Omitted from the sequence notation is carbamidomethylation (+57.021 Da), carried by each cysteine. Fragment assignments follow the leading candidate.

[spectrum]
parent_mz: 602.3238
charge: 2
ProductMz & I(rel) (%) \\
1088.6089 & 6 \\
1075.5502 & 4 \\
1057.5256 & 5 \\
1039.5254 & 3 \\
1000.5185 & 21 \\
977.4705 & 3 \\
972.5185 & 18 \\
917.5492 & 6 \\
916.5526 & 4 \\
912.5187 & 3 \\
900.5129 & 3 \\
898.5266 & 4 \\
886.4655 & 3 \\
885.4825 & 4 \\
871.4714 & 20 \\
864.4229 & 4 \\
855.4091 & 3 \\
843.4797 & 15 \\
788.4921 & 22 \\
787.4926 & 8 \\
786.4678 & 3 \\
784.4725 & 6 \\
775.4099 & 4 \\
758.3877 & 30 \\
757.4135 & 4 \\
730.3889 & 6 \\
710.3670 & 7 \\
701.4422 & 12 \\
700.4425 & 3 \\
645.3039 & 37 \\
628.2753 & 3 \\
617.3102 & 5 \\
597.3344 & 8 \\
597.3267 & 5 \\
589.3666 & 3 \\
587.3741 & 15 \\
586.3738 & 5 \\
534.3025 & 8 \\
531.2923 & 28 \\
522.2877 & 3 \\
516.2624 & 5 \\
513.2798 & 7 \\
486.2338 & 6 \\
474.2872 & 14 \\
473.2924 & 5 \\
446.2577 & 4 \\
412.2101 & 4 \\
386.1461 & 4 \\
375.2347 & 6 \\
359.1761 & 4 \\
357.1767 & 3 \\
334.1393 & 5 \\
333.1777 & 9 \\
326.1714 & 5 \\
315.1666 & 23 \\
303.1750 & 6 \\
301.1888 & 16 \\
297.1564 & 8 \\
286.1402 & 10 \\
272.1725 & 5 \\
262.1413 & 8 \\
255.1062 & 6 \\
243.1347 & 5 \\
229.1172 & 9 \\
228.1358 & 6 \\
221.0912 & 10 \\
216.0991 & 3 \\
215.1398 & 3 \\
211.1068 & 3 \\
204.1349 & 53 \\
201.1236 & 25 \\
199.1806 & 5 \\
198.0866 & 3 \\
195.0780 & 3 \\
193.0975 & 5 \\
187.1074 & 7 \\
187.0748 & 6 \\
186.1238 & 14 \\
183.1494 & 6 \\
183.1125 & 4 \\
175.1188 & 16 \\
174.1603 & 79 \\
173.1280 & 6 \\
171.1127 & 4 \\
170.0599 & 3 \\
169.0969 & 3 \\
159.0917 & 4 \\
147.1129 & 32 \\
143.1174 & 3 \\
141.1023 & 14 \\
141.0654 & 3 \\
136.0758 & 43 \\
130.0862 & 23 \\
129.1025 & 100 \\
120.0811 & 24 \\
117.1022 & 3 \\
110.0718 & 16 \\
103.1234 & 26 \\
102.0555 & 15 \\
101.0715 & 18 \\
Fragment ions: {"y1-H2O": 129.1025, "y2": 204.1349, "b5": 645.3039, "y1": 147.1129, "b6": 758.3877, "y3-H2O": 315.1666, "y1-NH3": 130.0862, "b8": 1000.5185, "b7": 871.4714, "a8": 972.5185, "Imm-E": 102.0555, "a7": 843.4797, "y2-H2O": 186.1238, "y3": 333.1777, "y2-NH3": 187.1074, "y9": 1088.6089, "b2-NH3": 255.1062, "a6": 730.3889, "b4": 516.2624, "a5": 617.3102, "y4": 446.2577, "b3-NH3": 386.1461, "b9-H2O": 1039.5254, "b5-NH3": 628.2753}
Best candidate: DRMLEILEGK (confidence 0.99)
Calculated mass: 1202.6329 Da
Precursor error: +0.1 ppm
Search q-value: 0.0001
Residues the ladder does not order: R2-L4

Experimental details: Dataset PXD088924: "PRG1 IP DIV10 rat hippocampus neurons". Origin (species): Rattus norvegicus. Recorded for this sample: material: primary hippocampal neurons, immunoprecipitate; time: 10 days in vitro. Digestion protease: trypsin. MS/MS acquired on Q Exactive HF-X. Fragments with a clear isotope pattern were recalculated as singly charged ions.